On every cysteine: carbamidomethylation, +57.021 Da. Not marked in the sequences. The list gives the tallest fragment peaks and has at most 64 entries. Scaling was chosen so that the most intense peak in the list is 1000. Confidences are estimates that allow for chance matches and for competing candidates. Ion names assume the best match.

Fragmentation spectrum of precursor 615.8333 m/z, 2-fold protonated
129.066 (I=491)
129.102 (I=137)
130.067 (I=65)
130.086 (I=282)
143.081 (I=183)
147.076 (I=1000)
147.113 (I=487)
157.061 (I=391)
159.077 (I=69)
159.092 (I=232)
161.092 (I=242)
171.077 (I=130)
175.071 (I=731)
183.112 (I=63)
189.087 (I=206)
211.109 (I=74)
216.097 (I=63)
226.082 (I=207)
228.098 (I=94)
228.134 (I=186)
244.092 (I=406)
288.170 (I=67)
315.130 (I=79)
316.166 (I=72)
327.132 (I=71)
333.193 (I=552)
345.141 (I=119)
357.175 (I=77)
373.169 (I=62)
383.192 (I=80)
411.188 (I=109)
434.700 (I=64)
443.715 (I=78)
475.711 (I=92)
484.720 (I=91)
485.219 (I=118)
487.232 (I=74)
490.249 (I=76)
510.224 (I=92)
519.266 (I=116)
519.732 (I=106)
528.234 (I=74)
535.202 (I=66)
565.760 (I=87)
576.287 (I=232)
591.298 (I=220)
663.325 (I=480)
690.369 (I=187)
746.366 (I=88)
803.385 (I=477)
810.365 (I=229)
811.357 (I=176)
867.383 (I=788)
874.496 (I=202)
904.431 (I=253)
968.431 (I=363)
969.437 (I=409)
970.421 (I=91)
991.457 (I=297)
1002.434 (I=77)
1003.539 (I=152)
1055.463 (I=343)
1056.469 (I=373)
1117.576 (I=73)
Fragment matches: 147.113 y1, 130.086 y1-NH3, 591.298 y5, 874.496 y8, 690.369 y6, 228.134 b2, 1003.539 y9, 129.102 y1-H2O, 411.188 b4-NH3, 357.175 b3, 490.249 y4, 211.109 b2-NH3, 1117.576 y10, 373.169 y3-H2O
Peptide candidates:
#1 LNEAIVTVEDK (confidence 0.99)
Formula: C53H91N13O20; Explained intensity: 17%; Backbone bonds with an ion: 7 of 10; Measured neutral mass: 1229.652 Da

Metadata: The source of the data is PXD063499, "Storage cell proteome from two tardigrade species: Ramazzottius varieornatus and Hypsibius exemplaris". Species listed for the study: Ramazzottius varieornatus and Hypsibius exemplaris. Two tardigrade species with different desiccation tolerance were compared by proteomics of their isolated storage cells, aiming to identify protein differences that could explain the tolerance disparity. Storage cells were isolated from starved adult animals of each species. Sample conditions: material: storage cells; treatment: starved 48 h. Digestion of the proteins employed trypsin. The mass spectrometer used was Orbitrap Exploris 480, with HCD as the fragmentation method.